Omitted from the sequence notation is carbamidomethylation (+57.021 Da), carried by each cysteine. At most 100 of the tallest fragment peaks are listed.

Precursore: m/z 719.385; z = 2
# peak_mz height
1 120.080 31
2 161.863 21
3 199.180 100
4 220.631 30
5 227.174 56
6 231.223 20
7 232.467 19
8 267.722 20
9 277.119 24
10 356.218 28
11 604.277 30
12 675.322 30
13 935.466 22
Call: ILEFFLAQEAEK [probable, 90%]
Mods: none; Calculated monoisotopic mass: 1436.7551 Da; Backbone bonds with an ion: 4 of 11; Source protein: Integral membrane protein (SP_1668, A0A0H2UR23); Location: 217-228; Measured neutral mass: 1436.755 Da
Fragment matches:
m/z 675.32: y6
m/z 935.47: y8
m/z 227.17: b2
m/z 356.22: b3
m/z 199.18: a2
m/z 277.12: int. EF
m/z 120.08: imm F

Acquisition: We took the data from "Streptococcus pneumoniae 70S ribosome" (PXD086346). Origin (species): Streptococcus pneumoniae TIGR4. Sample conditions: strain: TIGR4; material: purified 70S ribosome; genotype: wild type; extract: in-gel trypsin digest, three gel slices. Protein digestion was performed with trypsin. The peptides were measured on Q Exactive HF.